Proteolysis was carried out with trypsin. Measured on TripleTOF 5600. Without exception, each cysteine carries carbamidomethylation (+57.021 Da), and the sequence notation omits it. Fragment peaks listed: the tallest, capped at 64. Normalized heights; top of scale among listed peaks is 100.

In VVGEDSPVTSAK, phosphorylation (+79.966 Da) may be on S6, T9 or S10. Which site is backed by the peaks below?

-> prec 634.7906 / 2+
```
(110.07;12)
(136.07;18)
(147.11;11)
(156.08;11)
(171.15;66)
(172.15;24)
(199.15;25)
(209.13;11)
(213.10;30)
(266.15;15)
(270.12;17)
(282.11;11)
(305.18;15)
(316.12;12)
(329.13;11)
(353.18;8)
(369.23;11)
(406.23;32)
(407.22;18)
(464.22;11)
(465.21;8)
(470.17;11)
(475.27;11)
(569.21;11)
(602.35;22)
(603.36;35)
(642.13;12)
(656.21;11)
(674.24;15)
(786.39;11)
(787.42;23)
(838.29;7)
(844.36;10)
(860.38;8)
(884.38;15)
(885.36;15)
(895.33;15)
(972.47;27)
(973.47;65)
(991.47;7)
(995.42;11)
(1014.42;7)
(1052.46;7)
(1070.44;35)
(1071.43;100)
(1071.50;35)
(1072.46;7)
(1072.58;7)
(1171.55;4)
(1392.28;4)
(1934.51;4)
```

The evidence from y4+ at 406.23 and y6+ at 602.35 fits S6 and not T9. For y3+ at 305.18, y4+ at 406.23 and y6+ at 602.35, S6 gives a match and placement on S10 gives none. S6 carries the modification: VVGEDS(ph)PVTSAK.

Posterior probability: 0.99
Peak labels: y1+ (147.11), a2+ (171.15), b2+ (199.15), y3+ (305.18), y4+ (406.23), y6+ (602.35), y8-H3PO4+ (786.39), y8+ (884.38), y10-H3PO4+ (972.47), y9-H2O+ (995.42), y10+ (1070.44)